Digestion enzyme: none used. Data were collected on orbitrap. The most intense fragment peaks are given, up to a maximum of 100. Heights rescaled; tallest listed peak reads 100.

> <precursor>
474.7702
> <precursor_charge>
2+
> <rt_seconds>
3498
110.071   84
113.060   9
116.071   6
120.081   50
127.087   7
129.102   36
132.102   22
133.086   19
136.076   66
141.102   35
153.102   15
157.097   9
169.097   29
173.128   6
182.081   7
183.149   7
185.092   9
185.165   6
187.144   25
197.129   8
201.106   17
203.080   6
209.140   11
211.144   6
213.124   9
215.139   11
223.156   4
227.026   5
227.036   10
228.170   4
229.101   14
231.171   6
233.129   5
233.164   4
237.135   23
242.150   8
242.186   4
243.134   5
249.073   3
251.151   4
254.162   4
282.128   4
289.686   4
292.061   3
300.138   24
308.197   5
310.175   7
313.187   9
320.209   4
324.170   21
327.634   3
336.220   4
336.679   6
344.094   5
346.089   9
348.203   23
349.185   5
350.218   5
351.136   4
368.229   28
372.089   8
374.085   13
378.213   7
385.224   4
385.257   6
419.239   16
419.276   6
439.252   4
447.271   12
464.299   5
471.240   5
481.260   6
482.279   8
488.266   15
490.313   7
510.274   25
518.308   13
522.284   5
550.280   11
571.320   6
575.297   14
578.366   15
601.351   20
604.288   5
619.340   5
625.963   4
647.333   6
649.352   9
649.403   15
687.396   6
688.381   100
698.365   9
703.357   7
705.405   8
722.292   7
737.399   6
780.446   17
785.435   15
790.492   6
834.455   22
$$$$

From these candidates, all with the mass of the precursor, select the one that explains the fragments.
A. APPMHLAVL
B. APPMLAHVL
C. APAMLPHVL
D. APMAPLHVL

Choice D, APMAPLHVL. b and y ions with a match: 7 for A, 7 for B, 8 for C and 10 for D.

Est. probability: 0.99
Ion assignments: {"110.07": "immonium H", "141.10": "a2", "169.10": "b2", "368.23": "y3", "510.27": "int(PMAPL)", "300.14": "b3", "348.20": "int(PLH)", "132.10": "y1", "780.45": "y7", "419.24": "int(APLH)", "578.37": "y5", "649.40": "y6", "447.27": "int(PLHV)", "647.33": "int(PMAPLH)", "231.17": "y2", "350.22": "y3-H2O", "439.25": "y8^2+", "289.69": "y5^2+", "282.13": "b3-H2O"}